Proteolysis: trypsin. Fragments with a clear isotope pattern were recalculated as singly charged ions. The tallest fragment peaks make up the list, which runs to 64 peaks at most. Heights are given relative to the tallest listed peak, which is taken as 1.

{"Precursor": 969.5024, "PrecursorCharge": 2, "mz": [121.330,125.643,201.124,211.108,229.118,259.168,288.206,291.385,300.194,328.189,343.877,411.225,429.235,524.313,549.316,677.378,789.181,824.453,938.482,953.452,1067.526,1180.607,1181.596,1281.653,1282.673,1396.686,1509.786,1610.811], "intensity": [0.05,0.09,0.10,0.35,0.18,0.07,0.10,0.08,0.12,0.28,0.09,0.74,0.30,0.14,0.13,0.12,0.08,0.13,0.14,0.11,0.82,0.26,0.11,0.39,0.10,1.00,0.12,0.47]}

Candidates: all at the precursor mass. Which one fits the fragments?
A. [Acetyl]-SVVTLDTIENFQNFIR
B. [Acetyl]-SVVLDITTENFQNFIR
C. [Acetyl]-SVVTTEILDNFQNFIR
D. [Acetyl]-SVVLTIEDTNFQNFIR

Pick A, [Acetyl]-SVVTLDTIENFQNFIR. b and y ions matched: 14 for A, 9 for B, 10 for C and 9 for D.

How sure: 99%
Peak annotations: a2+ = 201.124; b2-H2O+ = 211.108; b2+ = 229.118; y2+ = 288.206; a3+ = 300.194; b3+ = 328.189; b4-H2O+ = 411.225; b4+ = 429.235; b5-H2O+ = 524.313; y4+ = 549.316; y5+ = 677.378; y6+ = 824.453; y7+ = 938.482; y8+ = 1067.526; y9+ = 1180.607; y10+ = 1281.653; y11+ = 1396.686; y12+ = 1509.786; y13+ = 1610.811